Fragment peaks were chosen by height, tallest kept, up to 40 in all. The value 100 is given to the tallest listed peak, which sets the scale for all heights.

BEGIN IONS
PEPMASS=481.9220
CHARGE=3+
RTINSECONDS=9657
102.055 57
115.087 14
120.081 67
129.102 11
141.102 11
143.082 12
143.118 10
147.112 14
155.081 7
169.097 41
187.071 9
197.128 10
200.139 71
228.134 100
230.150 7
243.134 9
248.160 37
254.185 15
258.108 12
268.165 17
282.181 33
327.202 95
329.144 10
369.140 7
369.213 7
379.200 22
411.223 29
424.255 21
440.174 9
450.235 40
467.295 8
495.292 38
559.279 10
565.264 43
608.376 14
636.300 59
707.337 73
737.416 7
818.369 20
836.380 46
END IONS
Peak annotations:
* 147.11 = y_1 +K
* 248.16 = y_2 +T
* 379.20 = y_3 +M
* 450.24 = y_4 +A
* 565.26 = y_5 +D
* 636.30 = y_6 +A
* 707.34 = y_7 +A
* 836.38 = y_8 +E
* 559.28 = y_11^2+ +PAI
* 228.13 = b_2 +[+57.0215]-GL
* 327.20 = b_3 +V
* 424.26 = b_4 +P
* 495.29 = b_5 +A
* 608.38 = b_6 +I
* 737.42 = b_7 +E
* 129.10 = y_1-H2O
* 230.15 = y_2-H2O
* 818.37 = y_8-H2O
* 200.14 = a_2
* 467.30 = a_5
* 115.09 = internal AA-CO
* 141.10 = internal PA-CO
* 143.08 = internal AA
* 169.10 = internal PA
* 187.07 = internal AD
* 197.13 = internal VP
* 243.13 = internal IE
* 258.11 = internal AAD
* 268.17 = internal VPA
* 282.18 = internal PAI
* 329.14 = internal AADA
* 411.22 = internal PAIE
* 102.06 = Imm-E
Top candidate: [+57.0215]-GLVPAIEAADAMTK (confidence 75%)
Neutral mass: 1442.744 Da

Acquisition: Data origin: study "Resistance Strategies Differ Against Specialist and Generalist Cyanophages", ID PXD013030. Recorded for this sample: organism: Synechococcus; treatment: cyanophage infection. Proteolysis was carried out with trypsin. How were the spectra acquired? On Q Exactive, using HCD.